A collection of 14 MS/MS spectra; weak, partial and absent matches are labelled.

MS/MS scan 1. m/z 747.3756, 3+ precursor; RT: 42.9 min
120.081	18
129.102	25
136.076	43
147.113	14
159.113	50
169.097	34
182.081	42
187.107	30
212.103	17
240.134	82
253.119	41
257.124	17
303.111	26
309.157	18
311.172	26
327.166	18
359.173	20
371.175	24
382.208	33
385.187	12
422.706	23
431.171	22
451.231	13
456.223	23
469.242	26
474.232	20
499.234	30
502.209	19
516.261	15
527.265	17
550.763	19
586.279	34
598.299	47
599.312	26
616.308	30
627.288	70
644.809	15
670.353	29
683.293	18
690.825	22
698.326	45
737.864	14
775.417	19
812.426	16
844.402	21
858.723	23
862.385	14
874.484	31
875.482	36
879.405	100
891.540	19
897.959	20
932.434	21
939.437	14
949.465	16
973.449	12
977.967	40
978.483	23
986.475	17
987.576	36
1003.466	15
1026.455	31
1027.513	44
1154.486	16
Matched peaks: {"147.113": "y(1) +K", "775.417": "y(6)", "874.484": "y(7) +V", "987.576": "y(8) +I", "897.959": "y(15)++", "977.967": "y(16)++ +C(+57.02)", "1027.513": "y(17)++ +V", "187.107": "b(2) +SV", "1154.486": "b(10)", "129.102": "y(1)-H2O", "516.261": "y(4)-NH3", "169.097": "b(2)-H2O", "159.113": "a(2)"}
ID: SVVC(+57.02)SDVEQQVIVIEEEKK + a sodium ion in place of a proton (+21.982 Da) (site open)
ID confidence: tentative, 40%
Next best: -

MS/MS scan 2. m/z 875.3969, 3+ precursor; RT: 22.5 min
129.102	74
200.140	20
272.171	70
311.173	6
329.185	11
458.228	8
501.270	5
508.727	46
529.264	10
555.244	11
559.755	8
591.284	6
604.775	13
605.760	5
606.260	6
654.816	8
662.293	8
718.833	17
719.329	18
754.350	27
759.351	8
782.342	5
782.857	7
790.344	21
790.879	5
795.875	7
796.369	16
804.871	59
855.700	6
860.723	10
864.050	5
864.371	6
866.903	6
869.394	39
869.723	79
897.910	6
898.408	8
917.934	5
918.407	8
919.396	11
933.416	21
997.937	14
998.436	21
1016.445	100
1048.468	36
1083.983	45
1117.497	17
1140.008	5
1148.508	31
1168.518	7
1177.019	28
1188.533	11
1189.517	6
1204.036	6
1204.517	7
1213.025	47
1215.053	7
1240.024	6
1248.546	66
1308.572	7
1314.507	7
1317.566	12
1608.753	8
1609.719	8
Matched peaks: {"272.171": "y(2) +PR", "662.293": "y(5) +C(+57.02)TE", "790.344": "y(7) +GA", "919.396": "y(8) +E", "1016.445": "y(9) +P", "508.727": "y(9)++", "1117.497": "y(10) +T", "1188.533": "y(11) +A", "1317.566": "y(12) +E", "897.910": "y(16)++", "933.416": "y(17)++ +A", "997.937": "y(18)++ +E", "1048.468": "y(19)++ +T", "1083.983": "y(20)++ +A", "1148.508": "y(21)++ +E", "1213.025": "y(22)++ +E", "1248.546": "y(23)++ +A", "200.140": "b(2) +KA", "329.185": "b(3) +E", "458.228": "b(4) +E", "529.264": "b(5) +A", "759.351": "b(7) +TE", "555.244": "b(10)++ +AQE(+21.98)", "604.775": "b(11)++ +V", "718.833": "b(13)++ +VE", "754.350": "b(14)++ +A", "1608.753": "b(15) +T", "804.871": "b(15)++", "917.934": "b(17)++ +PE", "1177.019": "b(22)++", "998.436": "y(9)-H2O", "1140.008": "y(21)-NH3++", "1204.036": "y(22)-H2O++", "1204.517": "y(22)-NH3++", "1240.024": "y(23)-NH3++", "311.173": "b(3)-H2O", "795.875": "b(15)-H2O++", "796.369": "b(15)-NH3++", "1168.518": "b(22)-NH3++", "501.270": "a(5)", "869.394": "p-H2O+++", "869.723": "p-NH3+++", "719.329": "b(13)++ M+1", "898.408": "y(16)++ M+1"}
ID: KAEEATEAQEVVEATPEGAC(+57.02)TEPR with a sodium ion in place of a proton (+21.982 Da) (unlocalised)
ID confidence: fairly confident, 90%
Next best: -
Taxon: Homo sapiens

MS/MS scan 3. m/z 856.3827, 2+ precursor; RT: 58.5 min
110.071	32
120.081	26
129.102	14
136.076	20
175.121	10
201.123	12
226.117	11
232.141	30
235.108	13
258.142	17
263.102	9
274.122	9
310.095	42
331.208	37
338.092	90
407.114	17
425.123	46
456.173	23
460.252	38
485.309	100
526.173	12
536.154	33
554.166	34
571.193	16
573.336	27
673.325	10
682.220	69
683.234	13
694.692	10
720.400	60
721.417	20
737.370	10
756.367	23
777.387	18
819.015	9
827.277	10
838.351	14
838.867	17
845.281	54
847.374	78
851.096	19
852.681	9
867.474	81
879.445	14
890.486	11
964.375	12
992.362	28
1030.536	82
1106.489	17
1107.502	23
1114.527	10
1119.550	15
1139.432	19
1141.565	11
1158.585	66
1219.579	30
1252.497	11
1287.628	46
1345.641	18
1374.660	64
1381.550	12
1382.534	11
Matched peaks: {"175.121": "y(1) +R", "232.141": "y(2) +G", "331.208": "y(3) +V", "460.252": "y(4) +E", "573.336": "y(5) +L", "720.400": "y(6) +F", "867.474": "y(7) +F", "1030.536": "y(8) +Y", "1158.585": "y(9) +Q", "1287.628": "y(10) +E", "1374.660": "y(11) +S", "756.367": "y(12)++ +H", "338.092": "b(3) +C(+39.99)GH", "425.123": "b(4) +S", "554.166": "b(5) +E", "682.220": "b(6) +Q", "845.281": "b(7) +Y", "992.362": "b(8) +F", "1139.432": "b(9) +F", "1252.497": "b(10) +L", "1381.550": "b(11) +E", "1141.565": "y(9)-NH3", "407.114": "b(4)-H2O", "536.154": "b(5)-H2O", "827.277": "b(7)-H2O", "310.095": "a(3)", "526.173": "a(5)", "847.374": "p-H2O++", "110.071": "Imm-H", "120.081": "Imm-F", "136.076": "Imm-Y"}
ID: C(+39.99)GHSEQYFFLEVGR
ID confidence: leaning, 75%
Next best: -

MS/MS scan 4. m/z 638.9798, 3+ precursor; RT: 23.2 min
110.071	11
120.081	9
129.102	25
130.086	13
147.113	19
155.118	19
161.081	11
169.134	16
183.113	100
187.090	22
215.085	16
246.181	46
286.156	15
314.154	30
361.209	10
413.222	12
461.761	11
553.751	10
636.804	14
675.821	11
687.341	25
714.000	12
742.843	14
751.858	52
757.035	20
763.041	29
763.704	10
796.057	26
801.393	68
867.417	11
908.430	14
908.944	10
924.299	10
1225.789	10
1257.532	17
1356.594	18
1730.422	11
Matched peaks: {"147.113": "y(1) +K", "246.181": "y(2) +V", "361.209": "y(3) +D", "687.341": "y(12)++", "751.858": "y(13)++ +E", "801.393": "y(14)++ +V", "183.113": "b(2) +(+26.02)-VG", "314.154": "b(3) +M", "413.222": "b(4) +V", "129.102": "y(1)-H2O", "130.086": "y(1)-NH3", "155.118": "a(2)", "286.156": "a(3)"}
ID: (+26.02)-VGMVETNSQDRPVDDVK
ID confidence: leaning, 75%
Next best: -

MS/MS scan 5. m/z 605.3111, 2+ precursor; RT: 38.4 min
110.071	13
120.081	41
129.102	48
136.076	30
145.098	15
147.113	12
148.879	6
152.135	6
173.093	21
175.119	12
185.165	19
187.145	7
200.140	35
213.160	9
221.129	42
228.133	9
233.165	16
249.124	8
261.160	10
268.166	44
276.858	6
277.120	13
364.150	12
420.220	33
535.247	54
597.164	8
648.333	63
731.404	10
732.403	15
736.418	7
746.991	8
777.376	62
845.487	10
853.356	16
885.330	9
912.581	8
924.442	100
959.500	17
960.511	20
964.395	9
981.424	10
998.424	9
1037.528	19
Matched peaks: {"175.119": "y(1) +R", "420.220": "y(4) +ASS", "535.247": "y(5) +N(+0.98)", "648.333": "y(6) +I", "777.376": "y(7) +E", "924.442": "y(8) +F", "1037.528": "y(9) +I", "173.093": "b(2) +AT", "268.166": "b(3)-H2O", "145.098": "a(2)", "233.165": "internal-IF-CO", "249.124": "internal-FE-CO", "261.160": "internal-IF", "277.120": "internal-FE", "120.081": "Imm-F"}
ID: ATIFEIN(+0.98)ASSR
ID confidence: confident, 99%
Next best: -
Modified residues: deamidation on N7
Theoretical neutral mass: 1208.6037 Da
Error: +3.2 ppm
Bond coverage: 7 of 10
Taxon: Homo sapiens

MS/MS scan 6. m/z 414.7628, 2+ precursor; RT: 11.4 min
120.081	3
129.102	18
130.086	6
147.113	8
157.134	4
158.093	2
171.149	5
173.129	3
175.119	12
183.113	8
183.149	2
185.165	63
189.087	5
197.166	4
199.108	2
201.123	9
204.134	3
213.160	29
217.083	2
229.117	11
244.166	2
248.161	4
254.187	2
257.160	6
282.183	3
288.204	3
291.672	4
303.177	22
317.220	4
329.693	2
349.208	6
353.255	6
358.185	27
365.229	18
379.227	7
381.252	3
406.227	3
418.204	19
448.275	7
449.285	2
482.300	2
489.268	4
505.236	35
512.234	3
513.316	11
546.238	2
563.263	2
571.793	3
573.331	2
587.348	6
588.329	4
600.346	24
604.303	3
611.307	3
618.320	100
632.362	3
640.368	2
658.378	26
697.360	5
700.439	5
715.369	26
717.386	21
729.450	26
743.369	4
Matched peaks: {"147.113": "y(1) +K", "248.161": "y(2) +T", "349.208": "y(3) +T", "448.275": "y(4) +V", "729.450": "y(7) +VT(-18.01)V", "365.229": "y(7)++", "282.183": "b(3) +VVT(-18.01)", "381.252": "b(4) +V", "129.102": "y(1)-H2O", "130.086": "y(1)-NH3", "171.149": "a(2)", "254.187": "a(3)", "353.255": "a(4)"}
ID: VVT(-18.01)VVTTK
ID confidence: doubtful, 35%
Next best: -

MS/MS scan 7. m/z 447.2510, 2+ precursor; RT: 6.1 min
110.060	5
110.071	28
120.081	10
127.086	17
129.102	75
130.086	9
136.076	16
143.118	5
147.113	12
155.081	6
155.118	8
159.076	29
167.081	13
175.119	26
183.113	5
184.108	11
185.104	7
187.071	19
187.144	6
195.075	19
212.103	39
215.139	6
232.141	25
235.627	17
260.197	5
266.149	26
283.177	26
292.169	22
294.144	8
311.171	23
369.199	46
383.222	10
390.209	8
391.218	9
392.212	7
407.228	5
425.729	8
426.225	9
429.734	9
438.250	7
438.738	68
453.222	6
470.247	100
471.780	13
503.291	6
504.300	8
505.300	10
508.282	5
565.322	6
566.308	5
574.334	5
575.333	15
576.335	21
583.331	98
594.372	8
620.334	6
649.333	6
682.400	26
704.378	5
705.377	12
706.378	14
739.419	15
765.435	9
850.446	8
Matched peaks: {"175.119": "y(1) +R", "232.141": "y(2) +G", "369.199": "y(3) +H", "470.247": "y(4) +T", "235.627": "y(4)++", "583.331": "y(5) +L", "292.169": "y(5)++", "682.400": "y(6) +V", "739.419": "y(7) +G", "155.081": "b(1) +(+26.02)-Q", "212.103": "b(2) +G", "311.171": "b(3) +V", "453.222": "y(4)-NH3", "565.322": "y(5)-H2O", "566.308": "y(5)-NH3", "195.075": "b(2)-NH3", "294.144": "b(3)-NH3", "407.228": "b(4)-NH3", "508.282": "b(5)-NH3", "127.086": "a(1)", "184.108": "a(2)", "283.177": "a(3)", "438.250": "p-H2O++", "438.738": "p-NH3++", "187.144": "internal-LT-CO", "215.139": "internal-LT", "110.071": "Imm-H"}
ID: (+26.02)-QGVLTHGR
ID confidence: fairly confident, 85%
Next best: -
Modified residues: an acetaldehyde adduct on the N-terminus
Theoretical neutral mass: 892.4879 Da
Error: -0.5 ppm
Bond coverage: 7 of 7
Taxon: Homo sapiens

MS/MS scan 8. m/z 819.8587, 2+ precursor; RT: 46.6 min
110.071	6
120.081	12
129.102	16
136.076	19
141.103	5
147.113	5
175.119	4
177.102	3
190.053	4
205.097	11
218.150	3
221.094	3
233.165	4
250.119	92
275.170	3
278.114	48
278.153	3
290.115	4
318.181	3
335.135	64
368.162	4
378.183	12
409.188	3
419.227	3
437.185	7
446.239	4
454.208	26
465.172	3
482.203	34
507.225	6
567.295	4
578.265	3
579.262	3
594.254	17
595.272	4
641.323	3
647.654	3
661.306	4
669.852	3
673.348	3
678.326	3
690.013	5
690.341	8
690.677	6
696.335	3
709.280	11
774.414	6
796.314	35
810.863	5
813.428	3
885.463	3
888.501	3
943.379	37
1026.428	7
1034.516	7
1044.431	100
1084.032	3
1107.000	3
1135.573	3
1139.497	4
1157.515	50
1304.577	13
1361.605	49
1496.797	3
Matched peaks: {"147.113": "y(1) +K", "218.150": "y(2) +A", "378.183": "y(3) +C(+57.02)", "507.225": "y(4) +E", "594.254": "y(5) +S", "709.280": "y(6) +D", "796.314": "y(7) +S", "943.379": "y(8) +F", "1044.431": "y(9) +T", "1157.515": "y(10) +I", "579.262": "y(10)++", "1304.577": "y(11) +F", "1361.605": "y(12) +G", "278.114": "b(2) +(+57.02)-GY", "335.135": "b(3) +G", "482.203": "b(4) +F", "696.335": "b(6) +IT", "129.102": "y(1)-H2O", "1026.428": "y(9)-H2O", "1139.497": "y(10)-H2O", "678.326": "b(6)-H2O", "250.119": "a(2)", "454.208": "a(4)", "810.863": "p-H2O++", "177.102": "internal-GF-CO", "205.097": "internal-GF", "221.094": "internal-YG", "318.181": "internal-GFI", "368.162": "internal-YGF", "419.227": "internal-GFIT", "120.081": "Imm-F", "136.076": "Imm-Y"}
ID: (+57.02)-GYGFITFSDSEC(+57.02)AK
ID confidence: tentative, 50%
Next best: -

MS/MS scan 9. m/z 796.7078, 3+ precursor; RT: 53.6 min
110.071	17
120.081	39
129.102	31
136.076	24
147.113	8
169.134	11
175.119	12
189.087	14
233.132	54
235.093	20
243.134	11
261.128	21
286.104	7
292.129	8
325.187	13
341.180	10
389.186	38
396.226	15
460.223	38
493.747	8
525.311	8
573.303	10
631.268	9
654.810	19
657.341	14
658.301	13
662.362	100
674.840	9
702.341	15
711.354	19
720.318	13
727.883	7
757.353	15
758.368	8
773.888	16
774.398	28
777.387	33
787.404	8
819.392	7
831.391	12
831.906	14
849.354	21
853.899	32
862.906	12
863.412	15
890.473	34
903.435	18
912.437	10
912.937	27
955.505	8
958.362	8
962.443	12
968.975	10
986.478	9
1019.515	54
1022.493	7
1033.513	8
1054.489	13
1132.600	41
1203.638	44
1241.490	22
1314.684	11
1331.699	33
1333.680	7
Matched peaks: {"235.093": "y(2) +TD", "654.810": "b(11)++", "711.354": "b(12)++ +L", "819.392": "b(14)++ +SE", "862.906": "b(15)++ +S", "912.437": "b(16)++ +V", "968.975": "b(17)++ +L", "1033.513": "b(18)++ +E", "702.341": "b(12)-H2O++", "853.899": "b(15)-H2O++", "903.435": "b(16)-H2O++", "110.071": "Imm-H", "136.076": "Imm-Y", "863.412": "b(15)++ M+1", "912.937": "b(16)++ M+1"}
ID: KHGAEHYWDLALSESVLESTD selected as M+1
ID confidence: fairly confident, 90%
Next best: -
Modified residues: none
Theoretical neutral mass: 2386.1077 Da
Bond coverage: 8 of 20
Taxon: Homo sapiens

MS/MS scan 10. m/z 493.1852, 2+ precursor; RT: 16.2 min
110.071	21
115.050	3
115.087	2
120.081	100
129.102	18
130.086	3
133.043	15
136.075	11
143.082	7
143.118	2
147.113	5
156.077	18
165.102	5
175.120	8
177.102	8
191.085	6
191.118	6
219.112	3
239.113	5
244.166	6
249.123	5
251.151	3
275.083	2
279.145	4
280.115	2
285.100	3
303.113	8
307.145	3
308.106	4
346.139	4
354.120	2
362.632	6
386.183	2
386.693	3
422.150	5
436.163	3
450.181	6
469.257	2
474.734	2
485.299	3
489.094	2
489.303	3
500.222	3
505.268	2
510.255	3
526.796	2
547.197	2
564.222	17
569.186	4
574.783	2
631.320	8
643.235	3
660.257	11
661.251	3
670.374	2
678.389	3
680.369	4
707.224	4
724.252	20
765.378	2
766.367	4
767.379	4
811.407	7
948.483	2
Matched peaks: {"156.077": "y(1) +H", "303.113": "y(2) +M(+15.99)", "450.181": "y(3) +F", "564.222": "y(4) +N", "724.252": "y(5) +C(+57.02)", "362.632": "y(5)++", "436.163": "y(6)++ +F", "115.050": "b(2) +GG", "422.150": "b(4) +FC(+57.02)", "239.113": "y(2)-CH4SO", "285.100": "y(2)-H2O", "386.183": "y(3)-CH4SO", "500.222": "y(4)-CH4SO", "547.197": "y(4)-NH3", "660.257": "y(5)-CH4SO", "707.224": "y(5)-NH3", "354.120": "y(5)-NH3++", "275.083": "internal-C(+57.02)N", "308.106": "internal-FC(+57.02)", "569.186": "internal-C(+57.02)NFM(+15.99)", "110.071": "Imm-H", "120.081": "Imm-F", "133.043": "Imm-C(cam)"}
ID: GGFC(+57.02)NFM(+15.99)H
ID confidence: confident, 99%
Next best: -
Modified residues: carbamidomethylation on C4 and oxidation on M7
Theoretical neutral mass: 984.3582 Da
Error: -2.4 ppm
Bond coverage: 6 of 7
Cleavage: one end was not made by the enzyme

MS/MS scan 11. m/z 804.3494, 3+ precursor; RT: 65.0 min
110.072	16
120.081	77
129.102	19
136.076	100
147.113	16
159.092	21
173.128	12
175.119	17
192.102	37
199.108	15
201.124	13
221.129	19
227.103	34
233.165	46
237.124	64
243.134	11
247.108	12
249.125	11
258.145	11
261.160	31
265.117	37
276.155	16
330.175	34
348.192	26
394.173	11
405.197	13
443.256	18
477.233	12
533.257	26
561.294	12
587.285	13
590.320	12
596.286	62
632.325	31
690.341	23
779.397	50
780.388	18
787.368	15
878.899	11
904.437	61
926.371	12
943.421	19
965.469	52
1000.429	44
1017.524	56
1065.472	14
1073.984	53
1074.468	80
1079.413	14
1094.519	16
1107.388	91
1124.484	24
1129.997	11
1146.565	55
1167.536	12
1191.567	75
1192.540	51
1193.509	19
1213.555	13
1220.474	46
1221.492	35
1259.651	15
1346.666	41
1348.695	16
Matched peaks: {"147.113": "y(1) +K", "276.155": "y(2) +E", "405.197": "y(3) +E", "533.257": "y(4) +Q", "632.325": "y(5) +V", "779.397": "y(6) +F", "965.469": "y(7) +W", "1094.519": "y(8) +E", "1191.567": "y(9) +P", "596.286": "y(9)++", "878.899": "y(14)++", "943.421": "y(15)++ +E", "1000.429": "y(16)++ +N", "1124.484": "y(18)++ +TF", "265.117": "b(2) +YT", "1107.388": "b(9)", "1220.474": "b(10) +L", "129.102": "y(1)-H2O", "258.145": "y(2)-H2O", "587.285": "y(9)-H2O++", "247.108": "b(2)-H2O", "394.173": "b(3)-H2O", "237.124": "a(2)", "199.108": "internal-PE-CO", "221.129": "internal-TF-CO", "227.103": "internal-PE", "243.134": "internal-EL", "249.125": "internal-TF", "120.081": "Imm-F", "136.076": "Imm-Y", "159.092": "Imm-W"}
ID: YTFNEDEGELPEWFVQEEK, carrying a sodium ion in place of a proton (+21.982 Da) at an undetermined site
ID confidence: fairly confident, 90%
Next best: -
Taxon: Homo sapiens

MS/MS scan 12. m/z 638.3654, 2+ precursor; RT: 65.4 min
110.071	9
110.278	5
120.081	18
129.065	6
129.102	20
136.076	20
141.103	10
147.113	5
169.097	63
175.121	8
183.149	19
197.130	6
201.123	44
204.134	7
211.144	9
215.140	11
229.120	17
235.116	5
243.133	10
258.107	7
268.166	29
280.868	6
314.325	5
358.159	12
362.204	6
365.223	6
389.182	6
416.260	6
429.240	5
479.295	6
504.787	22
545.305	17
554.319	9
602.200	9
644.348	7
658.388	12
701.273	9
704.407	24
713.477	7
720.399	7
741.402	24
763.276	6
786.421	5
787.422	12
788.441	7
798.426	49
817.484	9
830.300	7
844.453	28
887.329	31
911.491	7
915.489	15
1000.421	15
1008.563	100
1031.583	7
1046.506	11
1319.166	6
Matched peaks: {"175.121": "y(1) +R", "644.348": "y(6)", "741.402": "y(7) +P", "798.426": "y(8) +G", "1008.563": "y(10) +PI", "504.787": "y(10)++", "554.319": "y(11)++ +V", "169.097": "b(2) +PA", "268.166": "b(3) +V", "365.223": "b(4) +P", "141.103": "a(2)", "129.065": "internal-AG", "183.149": "internal-PI-CO", "197.130": "internal-VP", "211.144": "internal-PI", "120.081": "Imm-F"}
ID: PAVPIGPPPAGFR
ID confidence: confident, 99%
Next best: -
Modified residues: none
Theoretical neutral mass: 1274.7135 Da
Error: +2.1 ppm
Bond coverage: 7 of 12
Taxon: Homo sapiens
Cleavage: one end was not made by the enzyme

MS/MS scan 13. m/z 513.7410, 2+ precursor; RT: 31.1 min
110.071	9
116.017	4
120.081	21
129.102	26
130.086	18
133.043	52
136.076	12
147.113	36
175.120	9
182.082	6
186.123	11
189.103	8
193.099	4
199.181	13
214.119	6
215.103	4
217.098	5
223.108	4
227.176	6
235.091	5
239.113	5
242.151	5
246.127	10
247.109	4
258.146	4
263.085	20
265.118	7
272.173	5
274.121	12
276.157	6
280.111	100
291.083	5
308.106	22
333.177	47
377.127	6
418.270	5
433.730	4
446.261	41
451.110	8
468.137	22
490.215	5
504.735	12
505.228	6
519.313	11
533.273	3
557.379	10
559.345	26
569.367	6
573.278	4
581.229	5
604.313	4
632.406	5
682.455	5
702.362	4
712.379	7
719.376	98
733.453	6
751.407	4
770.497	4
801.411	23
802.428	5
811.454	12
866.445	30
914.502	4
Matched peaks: {"147.113": "y(1) +K", "276.157": "y(2) +E", "333.177": "y(3) +G", "446.261": "y(4) +I", "559.345": "y(5) +I", "719.376": "y(6) +C(+57.02)", "866.445": "y(7) +F", "433.730": "y(7)++", "308.106": "b(2) +C(+57.02)F", "468.137": "b(3) +C(+57.02)", "129.102": "y(1)-H2O", "130.086": "y(1)-NH3", "258.146": "y(2)-H2O", "133.043": "a(1)", "280.111": "a(2)", "504.735": "p-H2O++", "505.228": "p-NH3++", "199.181": "internal-II-CO", "227.176": "internal-II", "246.127": "internal-C(+57.02)I-CO", "274.121": "internal-C(+57.02)I", "120.081": "Imm-F"}
ID: C(+57.02)FC(+57.02)IIGEK
ID confidence: confident, 99%
Next best: -
Modified residues: carbamidomethylation on C1 and carbamidomethylation on C3
Theoretical neutral mass: 1025.4674 Da
Error: +0.0 ppm
Bond coverage: 7 of 7
Taxon: Homo sapiens
Cleavage: one end was not made by the enzyme

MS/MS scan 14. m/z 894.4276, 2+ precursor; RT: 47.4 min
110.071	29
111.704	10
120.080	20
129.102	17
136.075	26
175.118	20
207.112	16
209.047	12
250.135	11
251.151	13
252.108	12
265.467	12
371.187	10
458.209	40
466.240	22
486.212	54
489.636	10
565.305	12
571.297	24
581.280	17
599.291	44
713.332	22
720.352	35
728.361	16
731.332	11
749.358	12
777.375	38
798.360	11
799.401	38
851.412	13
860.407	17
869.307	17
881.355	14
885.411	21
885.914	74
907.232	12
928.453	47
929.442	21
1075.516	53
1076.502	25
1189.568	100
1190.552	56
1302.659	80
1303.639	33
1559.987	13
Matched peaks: {"175.118": "y(1) +R", "466.240": "y(3) +QY", "565.305": "y(4) +V", "728.361": "y(5) +Y", "799.401": "y(6) +A", "928.453": "y(7) +E", "1075.516": "y(8) +F", "1189.568": "y(9) +N", "1302.659": "y(10) +L", "720.352": "y(11)++ +H", "777.375": "y(13)++ +GG", "486.212": "b(5)", "599.291": "b(6) +L", "713.332": "b(7) +N", "860.407": "b(8) +F", "581.280": "b(6)-H2O", "798.360": "b(14)-H2O++", "207.112": "a(2)", "458.209": "a(5)", "571.297": "a(6)", "885.411": "p-H2O++", "885.914": "p-NH3++", "251.151": "internal-HL", "252.108": "internal-GGH", "110.071": "Imm-H", "120.080": "Imm-F", "136.075": "Imm-Y"}
ID: SFGGHLNFEAYVQYR
ID confidence: confident, 99%
Next best: -
Modified residues: none
Theoretical neutral mass: 1786.8427 Da
Error: -1.2 ppm
Bond coverage: 11 of 14
Taxon: Homo sapiens
Cleavage: one end was not made by the enzyme

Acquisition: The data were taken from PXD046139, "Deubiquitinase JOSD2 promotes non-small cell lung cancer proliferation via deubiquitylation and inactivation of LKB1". Organism(s): Homo sapiens. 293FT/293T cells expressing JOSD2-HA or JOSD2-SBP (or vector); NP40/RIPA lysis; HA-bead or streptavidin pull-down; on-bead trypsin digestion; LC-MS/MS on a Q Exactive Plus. Proteolysis was carried out with trypsin. How were the spectra acquired? On Q Exactive Plus, using HCD.